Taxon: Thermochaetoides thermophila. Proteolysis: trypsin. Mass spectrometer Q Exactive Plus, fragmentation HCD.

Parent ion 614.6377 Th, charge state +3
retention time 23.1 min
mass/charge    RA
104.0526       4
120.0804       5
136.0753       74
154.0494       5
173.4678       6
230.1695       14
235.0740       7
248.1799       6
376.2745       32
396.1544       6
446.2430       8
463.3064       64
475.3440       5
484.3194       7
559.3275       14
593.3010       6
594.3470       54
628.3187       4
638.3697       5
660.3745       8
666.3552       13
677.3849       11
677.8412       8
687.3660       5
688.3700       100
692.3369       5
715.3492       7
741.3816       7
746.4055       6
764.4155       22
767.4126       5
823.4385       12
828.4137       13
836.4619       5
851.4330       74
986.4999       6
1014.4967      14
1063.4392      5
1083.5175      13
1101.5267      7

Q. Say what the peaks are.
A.
688.3700,b4
851.4330,b5
136.0753,Y immonium
463.3064,y2
594.3470,y3
376.2745,y1
764.4155,y5-CH4SO
1014.4967,b6
230.1695,tag ion
559.3275,b3
1083.5175,b7-H2O
828.4137,y5
823.4385,a5
677.3849,y4-CH4SO
446.2430,b2
660.3745,a4
741.3816,y4
235.0740,int(SM[+15.9949])
1101.5267,b7
986.4999,a6
104.0526,M immonium

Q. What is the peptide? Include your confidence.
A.
- [+229.1629]-SELEYYSM[+15.9949]MSK[+229.1629] 95%
- [+229.1629]-SELEYYSMM[+15.9949]SK[+229.1629] 5%
Positional isomers that this scan does not fully resolve.

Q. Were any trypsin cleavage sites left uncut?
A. No site was missed.

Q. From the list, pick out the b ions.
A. b2, b3, b4, b5, b6 and b7.

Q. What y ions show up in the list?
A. y1, y2, y3, y4 and y5.